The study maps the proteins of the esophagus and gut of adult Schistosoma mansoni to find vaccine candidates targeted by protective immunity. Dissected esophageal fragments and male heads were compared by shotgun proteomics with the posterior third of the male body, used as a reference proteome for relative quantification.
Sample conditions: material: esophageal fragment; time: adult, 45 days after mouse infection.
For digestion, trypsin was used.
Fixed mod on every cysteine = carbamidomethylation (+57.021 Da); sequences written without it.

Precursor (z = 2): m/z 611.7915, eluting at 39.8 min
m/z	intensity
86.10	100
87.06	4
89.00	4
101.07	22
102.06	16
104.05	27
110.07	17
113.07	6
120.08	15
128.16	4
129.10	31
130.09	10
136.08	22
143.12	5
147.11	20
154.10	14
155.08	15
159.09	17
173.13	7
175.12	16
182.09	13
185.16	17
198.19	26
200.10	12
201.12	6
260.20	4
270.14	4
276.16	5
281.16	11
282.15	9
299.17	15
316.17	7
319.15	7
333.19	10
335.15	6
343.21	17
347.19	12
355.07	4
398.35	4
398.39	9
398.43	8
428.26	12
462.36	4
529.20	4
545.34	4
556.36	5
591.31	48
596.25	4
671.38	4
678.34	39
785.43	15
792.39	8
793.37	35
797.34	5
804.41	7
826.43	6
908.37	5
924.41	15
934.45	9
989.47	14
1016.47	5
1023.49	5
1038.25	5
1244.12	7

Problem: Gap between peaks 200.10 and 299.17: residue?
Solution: A gap of 99.07 fits valine (V), residue mass 99.07.

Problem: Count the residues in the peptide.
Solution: Number of residues: 11.

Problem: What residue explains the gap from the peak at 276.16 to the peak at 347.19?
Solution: The observed gap, 71.03, agrees with the residue mass of alanine (A), 71.04.

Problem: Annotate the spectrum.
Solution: 147.11 -> y1, 276.16 -> y2, 347.19 -> y3, 591.31 -> y5, 678.34 -> y6, 793.37 -> y7, 924.41 -> y8, 200.10 -> b2, 299.17 -> b3, 129.10 -> y1-H2O, 130.09 -> y1-NH3, 182.09 -> b2-H2O, 281.16 -> b3-H2O, 282.15 -> b3-NH3, 101.07 -> a1, 316.17 -> internal PFA, 102.06 -> immonium E, 104.05 -> immonium M, 120.08 -> immonium F

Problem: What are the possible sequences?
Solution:
- QAVMN[Deamidated]SPFAEK [very strong, 99%]

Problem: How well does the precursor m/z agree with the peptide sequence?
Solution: Calc. m/z 611.7923, error -1.2 ppm.

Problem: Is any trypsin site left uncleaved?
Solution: There are none.

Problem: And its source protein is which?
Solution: Putative heat shock protein (A0A3Q0KHG3), residues 487 to 497; it is shared, with other genes numbering 1.

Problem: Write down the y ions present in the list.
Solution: y1, y2, y3, y5, y6, y7 and y8.